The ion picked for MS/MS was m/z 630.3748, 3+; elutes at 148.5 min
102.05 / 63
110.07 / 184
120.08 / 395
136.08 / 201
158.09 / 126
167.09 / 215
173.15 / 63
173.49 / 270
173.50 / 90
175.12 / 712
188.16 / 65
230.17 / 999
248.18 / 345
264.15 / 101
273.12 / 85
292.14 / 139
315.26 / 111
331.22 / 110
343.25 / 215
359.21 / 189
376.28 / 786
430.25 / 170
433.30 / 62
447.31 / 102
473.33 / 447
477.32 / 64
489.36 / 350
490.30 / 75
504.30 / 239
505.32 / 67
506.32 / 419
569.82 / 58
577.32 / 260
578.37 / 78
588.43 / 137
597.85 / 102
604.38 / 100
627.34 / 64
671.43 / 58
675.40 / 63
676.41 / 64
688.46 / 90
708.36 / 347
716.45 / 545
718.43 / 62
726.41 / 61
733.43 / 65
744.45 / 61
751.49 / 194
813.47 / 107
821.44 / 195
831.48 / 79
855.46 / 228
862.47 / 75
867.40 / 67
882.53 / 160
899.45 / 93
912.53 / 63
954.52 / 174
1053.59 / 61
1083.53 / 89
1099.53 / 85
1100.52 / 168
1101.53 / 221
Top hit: (+229.16)-IYPLPH(+57.02)MYVIK(+229.16)
Certainty: 75%
Alternatives: something unlisted 25%
Annotation: 110.07 -> H immonium, 136.08 -> Y immonium, 230.17 -> cleaved tag, 315.26 -> a1, 343.25 -> b1, 376.28 -> y1, 489.36 -> y2, 504.30 -> b6^2, 506.32 -> b2, 569.82 -> b7^2, 588.43 -> y3, 688.46 -> a4, 716.45 -> b4, 751.49 -> y4, 882.53 -> y5

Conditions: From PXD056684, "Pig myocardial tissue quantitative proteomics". Organism of origin: Sus scrofa domesticus. Sample conditions: strain: Large White; material: myocardial tissue. Enzyme: trypsin. Recorded with HCD fragmentation (instrument: Orbitrap Fusion).